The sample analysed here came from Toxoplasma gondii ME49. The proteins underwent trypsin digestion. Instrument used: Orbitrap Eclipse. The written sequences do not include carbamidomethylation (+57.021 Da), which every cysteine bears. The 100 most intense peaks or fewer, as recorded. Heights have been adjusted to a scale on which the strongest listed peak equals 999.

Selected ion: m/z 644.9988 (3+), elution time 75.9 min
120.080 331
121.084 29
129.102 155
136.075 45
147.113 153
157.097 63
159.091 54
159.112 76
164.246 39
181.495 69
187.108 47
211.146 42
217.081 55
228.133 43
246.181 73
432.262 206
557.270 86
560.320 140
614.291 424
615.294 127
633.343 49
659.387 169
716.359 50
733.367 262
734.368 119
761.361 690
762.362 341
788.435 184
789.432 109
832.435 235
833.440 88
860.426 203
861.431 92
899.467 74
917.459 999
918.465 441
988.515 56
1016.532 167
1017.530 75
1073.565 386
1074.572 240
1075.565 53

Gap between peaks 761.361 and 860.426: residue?
The gap amounts to 99.065; the matching residue is valine (V) at residue mass 99.068.

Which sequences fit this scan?
1. REAAEGFVGVEEVQWVK	very high

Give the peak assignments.
immonium F (120.080), immonium F isotope (121.084), y1-H2O (129.102), y1 (147.113), int(VG) (157.097), immonium W (159.091), int(VQ) (228.133), y2 (246.181), y3 (432.262), b5 (557.270), y4 (560.320), b6 (614.291), b6 isotope (615.294), y5 (659.387), a7 (733.367), a7 isotope (734.368), b7 (761.361), b7 isotope (762.362), y6 (788.435), y6 isotope (789.432), a8 (832.435), a8 isotope (833.440), b8 (860.426), b8 isotope (861.431), y7-H2O (899.467), b9 (917.459), b9 isotope (918.465), b10 (1016.532), b10 isotope (1017.530), y9 (1073.565), y9 isotope (1074.572)

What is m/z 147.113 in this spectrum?
m/z 147.113 is identified as y1, representing the last residue (K), charge 1+.